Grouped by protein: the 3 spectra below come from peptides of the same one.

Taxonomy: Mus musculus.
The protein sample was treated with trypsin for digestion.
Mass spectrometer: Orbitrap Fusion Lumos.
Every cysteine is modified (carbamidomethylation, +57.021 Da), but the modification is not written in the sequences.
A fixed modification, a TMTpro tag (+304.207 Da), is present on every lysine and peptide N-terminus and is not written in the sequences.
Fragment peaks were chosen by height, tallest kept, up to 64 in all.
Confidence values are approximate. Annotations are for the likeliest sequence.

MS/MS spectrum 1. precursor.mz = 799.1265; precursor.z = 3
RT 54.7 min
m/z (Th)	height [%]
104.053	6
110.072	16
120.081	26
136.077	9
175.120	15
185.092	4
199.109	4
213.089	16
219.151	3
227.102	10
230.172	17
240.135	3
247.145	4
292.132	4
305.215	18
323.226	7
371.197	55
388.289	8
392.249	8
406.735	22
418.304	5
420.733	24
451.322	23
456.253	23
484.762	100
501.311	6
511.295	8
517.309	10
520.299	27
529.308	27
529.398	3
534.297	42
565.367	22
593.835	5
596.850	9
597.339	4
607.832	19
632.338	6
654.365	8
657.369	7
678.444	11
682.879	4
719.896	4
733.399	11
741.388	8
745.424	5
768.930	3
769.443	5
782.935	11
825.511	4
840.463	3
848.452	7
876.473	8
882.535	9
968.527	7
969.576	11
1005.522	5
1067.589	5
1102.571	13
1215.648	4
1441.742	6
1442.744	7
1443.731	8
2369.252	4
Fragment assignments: 451.322 (y1 +K), 565.367 (y2 +N), 678.444 (y3 +L), 825.511 (y4 +F), 882.535 (y5 +G), 969.576 (y6 +S), 392.249 (b1 +S), 529.308 (b2 +H), 741.388 (b4 +PD), 371.197 (b4++), 840.463 (b5 +V), 420.733 (b5++), 456.253 (b6++ +A), 968.527 (b7 +G), 484.762 (b7++), 1067.589 (b8 +V), 534.297 (b8++), 607.832 (b9++ +F), 657.369 (b10++ +V), 511.295 (b2-H2O), 501.311 (a2), 185.092 (int. PD-CO), 213.089 (int. PD), 219.151 (int. VF-CO), 247.145 (int. VF), 292.132 (int. SGF), 110.072 (immonium H), 120.081 (immonium F), 305.215 (intact tag)
Proposed peptide: SHPDVAGVFVLSGFLNK (prob. 99%)

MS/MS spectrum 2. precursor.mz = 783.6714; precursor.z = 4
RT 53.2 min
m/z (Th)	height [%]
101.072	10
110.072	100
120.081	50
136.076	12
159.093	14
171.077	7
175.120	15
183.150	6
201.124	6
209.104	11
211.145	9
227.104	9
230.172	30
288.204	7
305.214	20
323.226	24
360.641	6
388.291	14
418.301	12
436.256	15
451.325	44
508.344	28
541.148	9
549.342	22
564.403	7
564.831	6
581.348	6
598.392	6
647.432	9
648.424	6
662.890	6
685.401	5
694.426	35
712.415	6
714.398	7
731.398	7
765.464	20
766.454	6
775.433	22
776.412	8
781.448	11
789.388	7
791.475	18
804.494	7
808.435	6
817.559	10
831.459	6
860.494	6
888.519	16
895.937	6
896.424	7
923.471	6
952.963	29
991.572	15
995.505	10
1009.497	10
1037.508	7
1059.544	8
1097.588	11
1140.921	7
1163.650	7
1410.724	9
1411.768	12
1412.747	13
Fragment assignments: 451.325 (y1 +K), 508.344 (y2 +G), 694.426 (y3 +W), 765.464 (y4 +A), 436.256 (b1 +M), 549.342 (b2 +L), 775.433 (b4 +PE), 888.519 (b5 +L), 1163.650 (b7 +FQ), 895.937 (b13++), 952.963 (b14++ +N), 1009.497 (b15++ +L), 662.890 (y9-NH3++), 183.150 (int. LP-CO), 209.104 (int. HA), 211.145 (int. LP), 227.104 (int. PE), 101.072 (immonium Q), 110.072 (immonium H), 120.081 (immonium F), 159.093 (immonium W), 305.214 (intact tag)
Proposed peptide: MLPELFQCHGSADNLVLHAWGK (prob. 99%)

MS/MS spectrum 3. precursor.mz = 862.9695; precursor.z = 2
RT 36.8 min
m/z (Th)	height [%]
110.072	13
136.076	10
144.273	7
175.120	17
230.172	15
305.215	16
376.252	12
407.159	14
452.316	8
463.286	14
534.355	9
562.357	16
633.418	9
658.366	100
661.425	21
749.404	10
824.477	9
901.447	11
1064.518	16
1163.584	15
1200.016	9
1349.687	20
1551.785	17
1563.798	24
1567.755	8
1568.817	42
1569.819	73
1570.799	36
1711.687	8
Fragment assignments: 175.120 (y1 +R), 658.366 (y6), 901.447 (y8 +QD), 1064.518 (y9 +Y), 1163.584 (y10 +V), 1349.687 (y12 +SV), 376.252 (b1 +A), 463.286 (b2 +S), 562.357 (b3 +V), 661.425 (b4 +V), 534.355 (a3), 407.159 (int. YQD), 136.076 (immonium Y), 305.215 (intact tag)
Proposed peptide: ASVVYQDLQQGGR (prob. 99%)

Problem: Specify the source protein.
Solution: Lysophospholipase-like protein 1 (Lyplal1, Q3UFF7).

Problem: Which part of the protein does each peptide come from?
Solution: SHPDVAGVFVLSGFLNK (138-154), ASVVYQDLQQGGR (155-167), MLPELFQCHGSADNLVLHAWGK (168-189).

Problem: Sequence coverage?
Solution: Covered residues: 52/239 (22%).